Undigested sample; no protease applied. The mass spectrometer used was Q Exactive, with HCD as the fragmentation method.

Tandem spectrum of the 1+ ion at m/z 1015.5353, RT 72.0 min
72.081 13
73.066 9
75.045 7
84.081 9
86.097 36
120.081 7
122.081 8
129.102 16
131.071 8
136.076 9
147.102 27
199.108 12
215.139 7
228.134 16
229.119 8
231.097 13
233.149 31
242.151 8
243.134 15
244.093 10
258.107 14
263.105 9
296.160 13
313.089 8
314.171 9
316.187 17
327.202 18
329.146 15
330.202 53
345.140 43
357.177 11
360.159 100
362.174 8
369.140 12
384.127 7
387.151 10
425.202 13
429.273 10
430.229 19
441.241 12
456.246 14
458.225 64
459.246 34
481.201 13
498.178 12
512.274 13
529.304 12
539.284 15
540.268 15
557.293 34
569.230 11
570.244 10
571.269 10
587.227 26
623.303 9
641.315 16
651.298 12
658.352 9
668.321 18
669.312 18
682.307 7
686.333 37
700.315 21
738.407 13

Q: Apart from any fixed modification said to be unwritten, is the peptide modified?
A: No reportable modification.

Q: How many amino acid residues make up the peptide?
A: The peptide is 9 residues long.

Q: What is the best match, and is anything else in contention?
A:
1) TENLVEPTL	0.99

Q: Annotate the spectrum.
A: 72.081 is immonium V, 86.097 is immonium L/I, 215.139 is y2-H2O, 231.097 is b2, 233.149 is y2, 327.202 is NLV internal, 330.202 is y3, 345.140 is b3, 357.177 is ENL internal, 430.229 is a4, 456.246 is ENLV internal, 458.225 is b4, 459.246 is y4, 539.284 is b5-H2O, 540.268 is b5-NH3, 557.293 is b5, 668.321 is b6-H2O, 669.312 is b6-NH3, 686.333 is b6